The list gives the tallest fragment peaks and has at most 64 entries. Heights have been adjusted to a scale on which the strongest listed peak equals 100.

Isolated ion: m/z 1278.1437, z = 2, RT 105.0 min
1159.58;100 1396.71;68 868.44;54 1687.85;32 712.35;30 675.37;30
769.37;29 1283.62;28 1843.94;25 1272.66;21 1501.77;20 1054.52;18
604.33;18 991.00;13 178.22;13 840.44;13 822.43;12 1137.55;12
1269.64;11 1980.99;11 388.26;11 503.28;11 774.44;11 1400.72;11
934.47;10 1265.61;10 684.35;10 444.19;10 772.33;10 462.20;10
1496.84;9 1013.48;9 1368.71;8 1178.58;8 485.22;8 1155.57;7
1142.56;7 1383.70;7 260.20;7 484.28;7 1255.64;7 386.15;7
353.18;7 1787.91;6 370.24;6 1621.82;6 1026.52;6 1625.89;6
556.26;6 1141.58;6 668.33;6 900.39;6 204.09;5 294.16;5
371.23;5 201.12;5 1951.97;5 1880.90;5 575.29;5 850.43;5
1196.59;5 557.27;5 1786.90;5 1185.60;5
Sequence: SITC[Carbamidomethyl]IHGVWTQLPQC[Carbamidomethyl]VATDQLK
Match probability: 99%
Modifications: carbamidomethylation on C4 and carbamidomethylation on C15
Intensity explained: 87%
Bonds covered: 17 of 21
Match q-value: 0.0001
Observed mass: 2554.273 Da
Residues the ladder does not order: S1-I2, T3-C4, P13-Q14, L21-K22
Marked peaks: {"y2": 260.20, "y3": 388.26, "y4": 503.28, "y5": 604.33, "y6": 675.37, "y7": 774.44, "y8": 934.47, "y10": 1159.58, "y11": 1272.66, "y12": 1400.72, "y13": 1501.77, "y14": 1687.85, "y16": 1843.94, "y17": 1980.99, "y17 2+": 991.00, "b2": 201.12, "b4": 462.20, "b5": 575.29, "b6": 712.35, "b7": 769.37, "b8": 868.44, "b9": 1054.52, "b10": 1155.57, "b11": 1283.62, "b12": 1396.71, "b14": 1621.82, "b16": 1880.90, "b17": 1951.97, "y3-H2O": 370.24, "y3-NH3": 371.23, "y10-H2O": 1141.58, "y10-NH3": 1142.56, "y11-NH3": 1255.64, "y12-NH3": 1383.70, "b4-H2O": 444.19, "b5-H2O": 557.27, "b8-H2O": 850.43, "b10-H2O": 1137.55, "b11-H2O": 1265.61, "b21-NH3 2+": 1196.59, "a6": 684.35, "a8": 840.44, "a9": 1026.52, "a12": 1368.71, "precursor-NH3 2+": 1269.64, "int. HGV": 294.16, "int. PQC[Carbamidomethyl]": 386.15, "int. PQC[Carbamidomethyl]V": 485.22, "int. PQC[Carbamidomethyl]VA": 556.26}

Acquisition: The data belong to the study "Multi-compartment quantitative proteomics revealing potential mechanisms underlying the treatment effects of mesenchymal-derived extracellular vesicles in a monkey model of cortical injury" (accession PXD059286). Species: Macaca mulatta. Experimental condition: material: depleted plasma; health: cortical injury of primary motor cortex; time: 14 days after injury (before second infusion). Proteolysis was carried out with trypsin. Mass spectrometer: Orbitrap Fusion Lumos. Fragmentation method: HCD.